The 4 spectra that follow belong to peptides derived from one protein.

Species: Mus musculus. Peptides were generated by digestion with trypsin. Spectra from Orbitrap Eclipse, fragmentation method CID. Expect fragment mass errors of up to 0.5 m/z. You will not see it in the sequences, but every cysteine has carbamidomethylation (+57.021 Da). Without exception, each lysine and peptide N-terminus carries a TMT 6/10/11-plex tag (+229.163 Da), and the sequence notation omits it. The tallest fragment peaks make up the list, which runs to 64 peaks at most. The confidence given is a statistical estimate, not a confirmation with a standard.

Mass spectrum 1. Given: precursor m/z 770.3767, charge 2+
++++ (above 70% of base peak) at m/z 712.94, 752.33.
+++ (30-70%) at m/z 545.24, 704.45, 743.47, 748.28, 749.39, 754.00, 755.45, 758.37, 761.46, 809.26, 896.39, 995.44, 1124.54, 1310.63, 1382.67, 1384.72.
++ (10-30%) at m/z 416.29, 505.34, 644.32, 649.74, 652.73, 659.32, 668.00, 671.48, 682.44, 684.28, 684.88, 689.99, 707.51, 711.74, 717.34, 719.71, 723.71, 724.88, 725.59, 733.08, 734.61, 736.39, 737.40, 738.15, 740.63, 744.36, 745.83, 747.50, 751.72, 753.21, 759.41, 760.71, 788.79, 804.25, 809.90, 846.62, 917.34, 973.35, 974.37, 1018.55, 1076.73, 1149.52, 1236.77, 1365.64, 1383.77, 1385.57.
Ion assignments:
b1: 416.29
b2: 545.24
b3: 644.32
y6: 736.39
parent-H2O(2+): 761.46
b4: 804.25
y7: 896.39
b5: 917.34
y8: 995.44
b6: 1018.55
y9: 1124.54
b7: 1149.52
b9: 1365.64
Peptide: WEVCLTMSER
Confidence: very strong

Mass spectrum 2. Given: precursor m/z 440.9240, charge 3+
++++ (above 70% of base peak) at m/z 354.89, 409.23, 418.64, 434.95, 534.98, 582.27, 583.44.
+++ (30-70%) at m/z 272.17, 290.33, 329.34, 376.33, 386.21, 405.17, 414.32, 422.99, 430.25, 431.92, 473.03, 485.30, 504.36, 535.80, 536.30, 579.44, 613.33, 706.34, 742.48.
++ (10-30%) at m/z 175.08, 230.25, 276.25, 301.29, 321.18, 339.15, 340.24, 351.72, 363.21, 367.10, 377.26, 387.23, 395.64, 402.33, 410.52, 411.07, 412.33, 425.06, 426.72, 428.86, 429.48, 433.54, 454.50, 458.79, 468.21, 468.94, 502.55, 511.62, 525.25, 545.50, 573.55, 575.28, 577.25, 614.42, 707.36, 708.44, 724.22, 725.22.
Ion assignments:
y1: 175.08
y2: 272.17
b3(2+): 290.33
a1: 301.29
b1: 329.34
b4(2+): 354.89
y3: 386.21
y3 M+1: 387.23
a2: 414.32
b5(2+): 418.64
parent-H2O(3+): 434.95
y4: 485.30
b7(2+): 525.25
b3: 579.44
y5: 613.33
y5 M+1: 614.42
y6: 742.48
Peptide: VIHEQVNPR
Confidence: very strong

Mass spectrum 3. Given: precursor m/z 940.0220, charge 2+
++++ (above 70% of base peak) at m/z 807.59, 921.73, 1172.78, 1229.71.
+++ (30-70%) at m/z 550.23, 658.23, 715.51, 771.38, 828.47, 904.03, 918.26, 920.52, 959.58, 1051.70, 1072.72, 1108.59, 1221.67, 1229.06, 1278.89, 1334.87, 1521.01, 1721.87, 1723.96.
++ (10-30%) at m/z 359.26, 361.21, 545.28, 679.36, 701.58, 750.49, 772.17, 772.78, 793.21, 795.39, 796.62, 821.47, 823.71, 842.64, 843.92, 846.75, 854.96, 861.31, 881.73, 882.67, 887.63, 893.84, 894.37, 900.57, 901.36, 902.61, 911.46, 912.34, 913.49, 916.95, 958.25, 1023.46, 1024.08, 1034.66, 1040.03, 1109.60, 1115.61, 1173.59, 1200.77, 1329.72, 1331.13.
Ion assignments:
b1: 359.26
b2: 545.28
y3: 550.23
b3: 658.23
y4: 679.36
y5: 750.49
b4: 771.38
y6: 807.59
b5: 828.47
y7-H2O: 902.61
y7: 920.52
b6: 959.58
y8: 1051.70
b7: 1072.72
y9: 1108.59
y9 M+1: 1109.60
b9: 1200.77
y10: 1221.67
b10: 1329.72
y11: 1334.87
y12: 1521.01
Peptide: EWLLGMLGAESSK
Confidence: very strong

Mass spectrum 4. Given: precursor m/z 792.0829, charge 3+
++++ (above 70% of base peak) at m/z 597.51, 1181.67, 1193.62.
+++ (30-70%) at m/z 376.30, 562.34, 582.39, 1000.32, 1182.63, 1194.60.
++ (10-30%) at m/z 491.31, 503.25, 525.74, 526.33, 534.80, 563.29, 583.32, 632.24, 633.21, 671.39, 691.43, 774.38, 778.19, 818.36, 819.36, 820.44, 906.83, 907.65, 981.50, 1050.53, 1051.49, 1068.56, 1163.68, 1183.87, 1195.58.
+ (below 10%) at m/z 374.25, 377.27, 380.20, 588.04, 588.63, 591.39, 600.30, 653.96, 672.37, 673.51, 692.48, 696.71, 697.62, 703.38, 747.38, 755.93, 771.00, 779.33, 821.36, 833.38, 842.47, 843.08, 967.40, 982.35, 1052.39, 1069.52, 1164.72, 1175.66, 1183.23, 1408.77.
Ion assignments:
y1: 376.30
y1 M+1: 377.27
b6(2+): 491.31
b7-H2O(2+): 525.74
b7(2+): 534.80
y2: 562.34
y2 M+1: 563.29
b3-H2O or b8-H2O(2+): 582.39
b8(2+): 591.39
y7(2+): 597.51
b3: 600.30
y8(2+): 653.96
b4: 671.39
b4 M+1: 672.37
y3: 691.43
y3 M+1: 692.48
y9(2+): 697.62
b11(2+): 778.19
b5: 818.36
b5 M+1: 819.36
y4: 820.44
y4 M+1: 821.36
b12-H2O(2+): 833.38
b12(2+): 842.47
b13(2+): 906.83
y5: 967.40
b6: 981.50
b6 M+1: 982.35
b14(2+): 1000.32
b7-H2O: 1050.53
b7-H2O M+1: 1051.49
b7: 1068.56
b7 M+1: 1069.52
b8-H2O: 1163.68
b8-H2O M+1: 1164.72
y7-H2O: 1175.66
b8: 1181.67
b8 M+1: 1182.63
y7: 1193.62
y7 M+1: 1194.60
Peptide: QEIAFYSLPEFEEWK
Confidence: very strong

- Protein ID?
  DNA topoisomerase 2-alpha (Top2a, Q01320).